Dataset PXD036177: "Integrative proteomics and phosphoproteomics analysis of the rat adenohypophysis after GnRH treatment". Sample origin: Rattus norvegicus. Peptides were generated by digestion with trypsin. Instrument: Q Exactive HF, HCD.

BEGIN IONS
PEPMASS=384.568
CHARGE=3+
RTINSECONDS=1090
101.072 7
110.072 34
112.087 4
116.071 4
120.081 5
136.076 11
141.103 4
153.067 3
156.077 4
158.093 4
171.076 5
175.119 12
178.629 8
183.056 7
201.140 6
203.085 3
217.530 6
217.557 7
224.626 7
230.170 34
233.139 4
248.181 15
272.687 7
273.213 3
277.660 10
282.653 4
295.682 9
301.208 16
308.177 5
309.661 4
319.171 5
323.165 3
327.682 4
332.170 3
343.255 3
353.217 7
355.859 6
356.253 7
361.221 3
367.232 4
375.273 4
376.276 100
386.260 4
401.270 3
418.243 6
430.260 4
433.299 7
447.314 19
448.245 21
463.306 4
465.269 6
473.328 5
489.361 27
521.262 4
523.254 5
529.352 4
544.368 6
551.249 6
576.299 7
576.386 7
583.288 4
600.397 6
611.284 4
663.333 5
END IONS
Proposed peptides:
- (tmt)-AGMSSLK(tmt)	0.90
Mods: a TMT 6/10/11-plex tag on the N-terminus and a TMT 6/10/11-plex tag on K7
Cleavages seen: 4 of 6
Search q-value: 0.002
Protein's organism: Rattus norvegicus
Observed mass: 1150.682 Da
Order not shown by the fragments: G2-S4
Peak identities: 376.276: y1; 230.170: whole tag; 489.361: y2; 301.208: b1; 576.386: y3; 576.299: b4; 663.333: b5; 273.213: a1